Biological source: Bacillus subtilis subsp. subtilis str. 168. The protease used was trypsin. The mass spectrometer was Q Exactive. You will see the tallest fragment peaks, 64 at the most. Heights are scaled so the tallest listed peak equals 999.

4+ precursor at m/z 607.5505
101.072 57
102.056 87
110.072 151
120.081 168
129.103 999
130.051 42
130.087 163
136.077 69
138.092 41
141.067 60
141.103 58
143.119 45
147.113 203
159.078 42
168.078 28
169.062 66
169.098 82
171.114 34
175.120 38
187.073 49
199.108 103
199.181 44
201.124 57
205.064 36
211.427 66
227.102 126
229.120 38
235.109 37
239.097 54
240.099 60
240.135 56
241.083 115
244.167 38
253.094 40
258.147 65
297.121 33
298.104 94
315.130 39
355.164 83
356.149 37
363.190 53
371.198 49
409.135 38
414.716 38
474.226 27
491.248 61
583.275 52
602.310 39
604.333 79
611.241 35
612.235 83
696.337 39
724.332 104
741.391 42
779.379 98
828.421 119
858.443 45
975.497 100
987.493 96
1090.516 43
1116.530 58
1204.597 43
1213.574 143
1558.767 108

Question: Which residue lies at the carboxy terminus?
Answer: Lysine (K).

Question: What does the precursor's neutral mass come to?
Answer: Using (m/z − 1.00728) × 4, the mass is 2426.173 Da.

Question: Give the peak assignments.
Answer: 101.07 -> a_1, 102.06 -> imm. E, 110.07 -> imm. H, 120.08 -> imm. F, 129.10 -> y_1-18, 130.09 -> y_1-17, 147.11 -> y_1, 168.08 -> b_2-18, 169.06 -> b_2-17, 240.14 -> internal-PAA, 258.15 -> y_2-18, 297.12 -> b_3-18, 298.10 -> b_3-17, 315.13 -> b_3, 355.16 -> internal-PAAD, 363.19 -> y_3, 371.20 -> y_6^2+, 414.72 -> y_7^2+, 474.23 -> y_4-17, 491.25 -> y_4, 583.28 -> internal-PAADLD, 602.31 -> y_10^2+, 604.33 -> y_5, 611.24 -> b_6-18, 612.24 -> b_6-17, 724.33 -> b_7-18, 741.39 -> y_6, 779.38 -> y_14^2+, 828.42 -> y_7, 975.50 -> y_8, 1090.52 -> y_9

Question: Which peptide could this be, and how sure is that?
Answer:
1. QGEEQGLKPAADLDFSHIQSEK (confidence 0.99)

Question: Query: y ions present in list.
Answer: y1, y3, y4, y5, y6, y7, y8, y9, y10 and y14.

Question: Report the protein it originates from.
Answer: Arginine--tRNA ligase (argS, P46906), residues 450 to 471.

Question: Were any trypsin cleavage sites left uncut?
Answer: Missed cleavages: none.